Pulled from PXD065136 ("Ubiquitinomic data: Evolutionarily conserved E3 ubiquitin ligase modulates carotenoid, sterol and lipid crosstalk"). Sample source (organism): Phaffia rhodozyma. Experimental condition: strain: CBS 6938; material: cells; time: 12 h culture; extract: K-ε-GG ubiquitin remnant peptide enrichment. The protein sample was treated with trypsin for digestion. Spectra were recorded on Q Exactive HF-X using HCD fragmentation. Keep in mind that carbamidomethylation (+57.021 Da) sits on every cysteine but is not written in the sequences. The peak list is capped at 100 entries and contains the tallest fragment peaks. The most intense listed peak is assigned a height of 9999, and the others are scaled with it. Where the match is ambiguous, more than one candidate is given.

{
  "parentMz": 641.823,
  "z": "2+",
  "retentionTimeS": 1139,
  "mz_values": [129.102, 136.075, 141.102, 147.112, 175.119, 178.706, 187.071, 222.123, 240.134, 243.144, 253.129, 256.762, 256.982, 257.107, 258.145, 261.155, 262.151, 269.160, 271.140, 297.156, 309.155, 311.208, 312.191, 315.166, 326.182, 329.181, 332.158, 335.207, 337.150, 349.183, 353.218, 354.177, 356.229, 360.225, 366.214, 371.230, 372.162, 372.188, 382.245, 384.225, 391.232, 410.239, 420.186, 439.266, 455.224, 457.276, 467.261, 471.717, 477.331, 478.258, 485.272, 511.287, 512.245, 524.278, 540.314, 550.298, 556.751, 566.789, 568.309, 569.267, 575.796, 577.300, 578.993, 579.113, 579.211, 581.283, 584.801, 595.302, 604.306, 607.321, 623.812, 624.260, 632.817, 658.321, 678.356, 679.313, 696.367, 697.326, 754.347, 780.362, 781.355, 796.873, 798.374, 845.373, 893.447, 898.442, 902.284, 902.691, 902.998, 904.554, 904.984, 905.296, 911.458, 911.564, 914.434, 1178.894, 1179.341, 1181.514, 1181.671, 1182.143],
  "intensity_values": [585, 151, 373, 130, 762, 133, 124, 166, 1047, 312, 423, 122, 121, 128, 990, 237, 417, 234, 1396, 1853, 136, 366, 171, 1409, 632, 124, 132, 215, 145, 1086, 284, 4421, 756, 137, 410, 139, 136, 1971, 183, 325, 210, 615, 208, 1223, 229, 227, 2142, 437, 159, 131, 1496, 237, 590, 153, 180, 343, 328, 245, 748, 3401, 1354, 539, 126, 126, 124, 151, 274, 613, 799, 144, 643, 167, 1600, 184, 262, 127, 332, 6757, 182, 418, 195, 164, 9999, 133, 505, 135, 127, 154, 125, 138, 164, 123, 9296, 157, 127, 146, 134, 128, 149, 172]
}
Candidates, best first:
#1 EK[GG]LTGAGYSSR [0.99]
Mods: a diglycine remnant of ubiquitin on K2
Molecular formula: C53H87N17O20
Intensity explained: 66%
Bond coverage: 9 of 10
From protein: Glycosyltransferase family 2 protein (A0A0F7SKN0)
Location: 1172-1182
Species: Phaffia rhodozyma
Measured neutral mass: 1281.631 Da
Assigned peaks: {"175.119": "y1", "262.151": "y2", "349.183": "y3", "512.245": "y4", "569.267": "y5", "697.326": "y7", "798.374": "y8", "911.458": "y9", "577.300": "y10²⁺", "372.188": "b2", "485.272": "b3", "332.158": "y3-NH3", "679.313": "y7-H2O", "780.362": "y8-H2O", "781.355": "y8-NH3", "893.447": "y9-H2O", "354.177": "b2-H2O", "467.261": "b3-H2O", "568.309": "b4-H2O", "696.367": "b6-H2O", "457.276": "a3", "632.817": "precursor-H2O²⁺", "356.229": "K[GG]L internal", "136.075": "imm. Y"}